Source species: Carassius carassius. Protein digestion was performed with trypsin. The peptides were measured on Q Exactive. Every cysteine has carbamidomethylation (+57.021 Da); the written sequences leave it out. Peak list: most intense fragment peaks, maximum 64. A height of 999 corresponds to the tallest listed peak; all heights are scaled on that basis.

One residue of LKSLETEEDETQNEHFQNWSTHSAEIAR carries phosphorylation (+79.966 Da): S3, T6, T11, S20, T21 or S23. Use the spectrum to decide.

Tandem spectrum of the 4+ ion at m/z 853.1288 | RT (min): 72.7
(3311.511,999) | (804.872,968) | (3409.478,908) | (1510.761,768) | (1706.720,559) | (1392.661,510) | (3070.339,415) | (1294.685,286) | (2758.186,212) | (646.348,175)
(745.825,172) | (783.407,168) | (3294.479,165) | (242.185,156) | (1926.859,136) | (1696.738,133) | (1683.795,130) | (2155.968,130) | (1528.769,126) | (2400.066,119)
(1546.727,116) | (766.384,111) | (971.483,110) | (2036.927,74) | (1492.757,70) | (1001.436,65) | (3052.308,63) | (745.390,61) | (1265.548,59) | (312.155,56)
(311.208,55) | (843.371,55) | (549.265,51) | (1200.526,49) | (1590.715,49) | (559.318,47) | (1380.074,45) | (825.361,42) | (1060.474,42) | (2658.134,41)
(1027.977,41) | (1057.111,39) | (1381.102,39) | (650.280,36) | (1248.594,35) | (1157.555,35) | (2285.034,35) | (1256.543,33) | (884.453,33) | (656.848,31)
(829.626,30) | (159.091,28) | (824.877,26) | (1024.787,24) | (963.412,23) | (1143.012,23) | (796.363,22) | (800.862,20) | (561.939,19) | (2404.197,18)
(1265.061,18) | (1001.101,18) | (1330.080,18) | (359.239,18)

Answer: S3 (LKS[Phospho]LETEEDETQNEHFQNWSTHSAEIAR). With the modification on S3 there is a fit to y24^3+ at 963.412, y25^3+ at 1001.101 and y23^2+ at 1380.074; with it on T6 there is not. Looking at y20^2+ at 1200.526, y18 at 2155.968 and y20 at 2400.066, the match is with S3, not with T11. Placement on S3 fits y14 at 1683.795, y16 at 1926.859 and y20 at 2400.066; placement on S20 does not.

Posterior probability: 90%
Lower-ranked matches: LKSLET[Phospho]EEDETQNEHFQNWSTHSAEIAR [10%]
Assigned peaks for the first candidate: {"imm. W": 159.091, "b2": 242.185, "b3-98": 311.208, "y3": 359.239, "y5": 559.318, "y14^3+": 561.939, "y6": 646.348, "y7-17": 766.384, "y7": 783.407, "y8": 884.453, "y24^3+": 963.412, "y9": 971.483, "y25^3+": 1001.101, "y17^2+": 1027.977, "y19^2+": 1143.012, "y10": 1157.555, "y20^2+": 1200.526, "y21-17^2+": 1256.543, "y21^2+": 1265.061, "y23^2+": 1380.074, "y13": 1546.727, "y14": 1683.795, "y16": 1926.859, "y17-18": 2036.927, "y18": 2155.968, "y19": 2285.034, "y20": 2400.066, "y22": 2658.134, "y26-98": 3070.339, "p": 3409.478}